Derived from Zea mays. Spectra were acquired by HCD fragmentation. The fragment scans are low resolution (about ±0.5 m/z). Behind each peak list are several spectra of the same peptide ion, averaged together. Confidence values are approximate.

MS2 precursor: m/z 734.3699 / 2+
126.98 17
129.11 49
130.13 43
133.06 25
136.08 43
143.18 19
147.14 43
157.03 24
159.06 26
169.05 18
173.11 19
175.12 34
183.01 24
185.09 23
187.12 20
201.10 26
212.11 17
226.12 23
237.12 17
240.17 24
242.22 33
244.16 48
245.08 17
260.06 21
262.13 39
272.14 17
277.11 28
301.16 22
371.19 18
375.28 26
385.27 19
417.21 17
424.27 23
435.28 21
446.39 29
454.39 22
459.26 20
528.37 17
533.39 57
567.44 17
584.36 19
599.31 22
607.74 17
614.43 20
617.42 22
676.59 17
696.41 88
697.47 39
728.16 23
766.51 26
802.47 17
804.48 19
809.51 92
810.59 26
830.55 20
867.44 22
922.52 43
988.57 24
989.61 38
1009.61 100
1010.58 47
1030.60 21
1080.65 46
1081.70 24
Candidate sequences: {"GSDQASIIYSAIDK": "99%"}
Molecular formula: C63H102N16O24 | Monoisotopic mass: 1466.7253 Da | Intensity explained: 50% | Bond coverage: 11 of 13 | Residues whose order the peaks leave open: G1-D3
Interpreted peaks:
| m/z | ion |
|---|---|
| 129.11 | y1-H2O |
| 136.08 | Imm-Y |
| 147.14 | y1 |
| 242.22 | b3-H2O |
| 244.16 | y2-H2O |
| 260.06 | b3 |
| 262.13 | y2 |
| 371.19 | b4-NH3 |
| 375.28 | y3 |
| 446.39 | y4 |
| 459.26 | b5 |
| 533.39 | y5 |
| 696.41 | y6 |
| 697.47 | y6 isotope |
| 809.51 | y7 |
| 810.59 | y7 isotope |
| 922.52 | y8 |
| 1009.61 | y9 |
| 1010.58 | y9 isotope |
| 1080.65 | y10 |
| 1081.70 | y10 isotope |